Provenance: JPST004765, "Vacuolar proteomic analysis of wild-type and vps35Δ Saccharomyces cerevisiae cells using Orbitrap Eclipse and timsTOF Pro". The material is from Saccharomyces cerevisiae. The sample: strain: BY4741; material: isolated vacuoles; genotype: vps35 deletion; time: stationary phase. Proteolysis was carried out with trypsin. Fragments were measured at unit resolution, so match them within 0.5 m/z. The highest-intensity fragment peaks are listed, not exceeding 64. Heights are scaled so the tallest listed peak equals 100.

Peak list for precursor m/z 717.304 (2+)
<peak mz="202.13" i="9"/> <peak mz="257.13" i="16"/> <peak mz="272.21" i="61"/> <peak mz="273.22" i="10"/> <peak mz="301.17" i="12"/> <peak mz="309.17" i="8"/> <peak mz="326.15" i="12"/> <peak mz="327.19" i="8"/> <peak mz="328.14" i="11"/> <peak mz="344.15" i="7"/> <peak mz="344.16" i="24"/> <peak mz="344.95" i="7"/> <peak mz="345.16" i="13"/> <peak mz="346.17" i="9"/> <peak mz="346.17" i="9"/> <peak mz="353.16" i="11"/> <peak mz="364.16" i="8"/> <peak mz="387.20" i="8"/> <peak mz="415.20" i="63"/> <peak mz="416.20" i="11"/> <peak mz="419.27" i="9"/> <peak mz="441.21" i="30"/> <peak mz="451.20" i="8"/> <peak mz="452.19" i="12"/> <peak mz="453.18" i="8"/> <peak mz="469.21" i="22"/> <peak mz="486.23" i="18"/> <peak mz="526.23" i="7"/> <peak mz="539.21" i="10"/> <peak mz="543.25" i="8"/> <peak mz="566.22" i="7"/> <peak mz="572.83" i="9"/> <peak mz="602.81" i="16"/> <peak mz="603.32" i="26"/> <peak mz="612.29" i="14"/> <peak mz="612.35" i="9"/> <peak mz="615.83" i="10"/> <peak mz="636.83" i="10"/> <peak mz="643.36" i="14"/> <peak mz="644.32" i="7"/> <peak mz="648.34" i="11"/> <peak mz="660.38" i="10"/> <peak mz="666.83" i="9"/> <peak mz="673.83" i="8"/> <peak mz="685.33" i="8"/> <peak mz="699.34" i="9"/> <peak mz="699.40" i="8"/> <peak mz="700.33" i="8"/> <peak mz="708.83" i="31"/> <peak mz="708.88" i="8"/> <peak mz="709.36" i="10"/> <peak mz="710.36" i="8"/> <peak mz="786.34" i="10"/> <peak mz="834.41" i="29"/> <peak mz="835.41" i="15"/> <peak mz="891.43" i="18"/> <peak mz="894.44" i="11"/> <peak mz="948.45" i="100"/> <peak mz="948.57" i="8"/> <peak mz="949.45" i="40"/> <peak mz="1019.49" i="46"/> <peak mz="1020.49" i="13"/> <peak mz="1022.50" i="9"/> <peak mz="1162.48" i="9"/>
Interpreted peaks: 272.21 is y2+ +PR, 387.20 is y3+ +D, 648.34 is y5+ +FN, 834.41 is y7+ +GE, 891.43 is y8+ +G, 948.45 is y9+ +G, 1019.49 is y10+ +A, 602.81 is y12++ +NA, 344.16 is b3+ +DNN, 415.20 is b4+ +A, 486.23 is b5+ +A, 543.25 is b6+ +G, 786.34 is b9+ +GGE, 1162.48 is b12+ +FND, 326.15 is b3-H2O+, 469.21 is b5-NH3+, 526.23 is b6-NH3+, 202.13 is a2+, 416.20 is b4+ isotope, 835.41 is y7+ isotope, 1020.49 is y10+ isotope
Candidate sequences:
#1 DNNAAGGGEFNDPR, 0.99
PTMs: none; Molecular formula: C57H84N20O24; Share of listed intensity explained: 51%; Cleavages seen: 9 of 13; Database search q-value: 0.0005; Protein: Coupling of ubiquitin conjugation to ER degradation protein 1 (CUE1, P38428)